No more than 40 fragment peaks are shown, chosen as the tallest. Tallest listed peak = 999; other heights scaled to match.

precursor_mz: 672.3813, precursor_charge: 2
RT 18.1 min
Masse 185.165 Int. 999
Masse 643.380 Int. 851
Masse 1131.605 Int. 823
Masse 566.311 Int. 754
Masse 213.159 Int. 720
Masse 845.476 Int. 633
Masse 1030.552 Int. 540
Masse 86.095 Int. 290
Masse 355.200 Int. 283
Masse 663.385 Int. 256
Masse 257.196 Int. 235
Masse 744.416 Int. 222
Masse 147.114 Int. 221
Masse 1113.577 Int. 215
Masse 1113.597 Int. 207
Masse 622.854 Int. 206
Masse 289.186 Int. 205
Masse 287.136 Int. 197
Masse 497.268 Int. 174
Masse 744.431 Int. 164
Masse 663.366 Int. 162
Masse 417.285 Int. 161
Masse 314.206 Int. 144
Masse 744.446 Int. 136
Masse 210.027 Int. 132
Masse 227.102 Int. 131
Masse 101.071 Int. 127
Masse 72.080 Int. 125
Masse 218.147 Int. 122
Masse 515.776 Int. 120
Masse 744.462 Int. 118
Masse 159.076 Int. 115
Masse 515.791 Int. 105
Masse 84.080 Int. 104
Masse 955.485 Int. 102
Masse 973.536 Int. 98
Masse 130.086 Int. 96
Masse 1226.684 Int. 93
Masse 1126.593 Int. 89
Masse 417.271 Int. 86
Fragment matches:
imm V: 72.08
imm K-NH3: 84.08
imm L/I: 86.10
imm Q: 101.07
y1-NH3: 130.09
y1: 147.11
int TG: 159.08
a2: 185.17
b2: 213.16
y2: 218.15
int PE: 227.10
int TGQ: 287.14
y3: 289.19
b3: 314.21
int PEK: 355.20
y4: 417.29
y10²⁺: 515.78
y11²⁺: 566.31
y12²⁺: 622.85
y6: 643.38
p-H2O²⁺: 663.37
y7: 744.43
y8: 845.48
y9: 973.54
y10: 1030.55
y11-H2O: 1113.60
b11: 1126.59
y11: 1131.61
y12-H2O: 1226.68
Call: VLTGQTTPEKAAK
Posterior probability: 99%
Lower-ranked matches: -
Chemical formula: C58H102N16O20
Calculated monoisotopic mass: 1342.7456 Da
Precursor mass error: +1.8 ppm
Share of listed intensity explained: 83%
Cleavages seen: 11 of 12
Residues the ladder does not order: P8-E9

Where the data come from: Sample organism: Streptomyces globisporus. The proteins were cleaved with trypsin. Tandem mass spectra were obtained on TripleTOF 5600.